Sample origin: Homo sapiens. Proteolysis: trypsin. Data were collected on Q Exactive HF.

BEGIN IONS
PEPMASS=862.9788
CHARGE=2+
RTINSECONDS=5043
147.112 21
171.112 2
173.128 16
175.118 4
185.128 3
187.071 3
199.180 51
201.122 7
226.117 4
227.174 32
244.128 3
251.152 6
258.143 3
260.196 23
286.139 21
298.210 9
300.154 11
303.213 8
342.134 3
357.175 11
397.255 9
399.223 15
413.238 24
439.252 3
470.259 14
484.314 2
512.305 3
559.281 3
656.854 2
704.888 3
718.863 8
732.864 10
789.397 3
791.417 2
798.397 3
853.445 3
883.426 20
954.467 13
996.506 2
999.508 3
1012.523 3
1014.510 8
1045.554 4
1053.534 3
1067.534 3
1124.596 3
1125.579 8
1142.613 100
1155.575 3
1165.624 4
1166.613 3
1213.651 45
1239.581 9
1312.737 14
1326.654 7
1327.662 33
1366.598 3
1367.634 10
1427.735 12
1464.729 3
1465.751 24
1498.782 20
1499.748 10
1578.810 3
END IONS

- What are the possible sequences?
  - LIADVAPSAIRENDIK | 99%

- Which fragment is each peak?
  147.112 y1, 171.112 internal VA, 185.128 internal IA, 187.071 internal AD, 199.180 a2, 227.174 b2, 260.196 y2, 286.139 internal ADV, 298.210 b3, 300.154 internal IAD, 357.175 internal ADVA, 399.223 internal IADV, 413.238 b4, 484.314 a5, 512.305 b5, 656.854 y12²⁺, 1045.554 y9, 1124.596 y10-H2O, 1125.579 y10-NH3, 1142.613 y10, 1213.651 y11, 1427.735 y13, 1465.751 b14, 1498.782 y14

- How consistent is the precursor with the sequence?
  Calculated m/z: 862.9807; error: -2.2 ppm.

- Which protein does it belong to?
  Flap endonuclease 1 (FEN1, P39748), residues 9 to 24.

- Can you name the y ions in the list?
  y1, y2, y9, y10, y11, y12, y13 and y14.